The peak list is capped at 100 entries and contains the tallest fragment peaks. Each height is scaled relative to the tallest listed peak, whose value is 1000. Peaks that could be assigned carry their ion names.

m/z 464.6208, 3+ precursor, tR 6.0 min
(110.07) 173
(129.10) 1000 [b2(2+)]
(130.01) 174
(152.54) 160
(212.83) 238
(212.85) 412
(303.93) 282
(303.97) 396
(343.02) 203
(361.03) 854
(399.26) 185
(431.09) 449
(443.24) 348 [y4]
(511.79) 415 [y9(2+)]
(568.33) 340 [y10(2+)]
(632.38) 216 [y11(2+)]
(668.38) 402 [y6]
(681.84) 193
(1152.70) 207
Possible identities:
  KKLPEKPKPNGR (90%)
Calculated mass: 1390.8409 Da
Error: -0.2 ppm
Matched intensity: 41%
Organism: Mus musculus
Stretches of unproven order: P4-K6, P7-K8, P9-R12

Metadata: Species: Mus musculus. Digestion was done with trypsin. Data were collected with HCD fragmentation on Q Exactive HF.